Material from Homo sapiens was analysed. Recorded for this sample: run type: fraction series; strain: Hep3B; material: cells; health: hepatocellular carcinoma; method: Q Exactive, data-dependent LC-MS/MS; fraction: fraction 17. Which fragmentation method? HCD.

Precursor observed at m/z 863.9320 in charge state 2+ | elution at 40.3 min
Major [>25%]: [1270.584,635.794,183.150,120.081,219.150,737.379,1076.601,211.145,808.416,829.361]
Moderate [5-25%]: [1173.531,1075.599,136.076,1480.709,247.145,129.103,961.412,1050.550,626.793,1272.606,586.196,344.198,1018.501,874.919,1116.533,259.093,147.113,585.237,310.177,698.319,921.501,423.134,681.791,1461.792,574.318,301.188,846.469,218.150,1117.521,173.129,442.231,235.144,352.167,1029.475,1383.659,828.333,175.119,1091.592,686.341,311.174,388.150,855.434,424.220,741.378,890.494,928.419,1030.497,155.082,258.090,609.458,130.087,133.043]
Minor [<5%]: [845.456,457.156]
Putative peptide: FVPLPGSTVMLC(+57.02)DYK
Match probability: 0.99
Close rivals: none
Precursor error: +1.4 ppm; Explained intensity: 59%; Protein match: Protein odr-4 homolog (ODR4, Q5SWX8); Species: Homo sapiens; Precursor neutral mass: 1725.849 Da; Residues whose order the peaks leave open: F1-V2, G6-S7, T8-V9, C12-D13
Marked peaks:
- 120.081: Imm-F
- 129.103: y1-H2O
- 130.087: y1-NH3
- 133.043: Imm-C(cam)
- 136.076: Imm-Y
- 147.113: y1
- 155.082: int PG
- 183.150: int PL-CO
- 211.145: int PL
- 219.150: a2
- 247.145: b2
- 310.177: y2
- 344.198: b3
- 442.231: int PGSTV
- 585.237: y4
- 626.793: y11-H2O^2
- 635.794: y11^2
- 698.319: y5
- 829.361: y6
- 1029.475: y8
- 1173.531: y10
- 1270.584: y11
- 1383.659: y12
- 1480.709: y13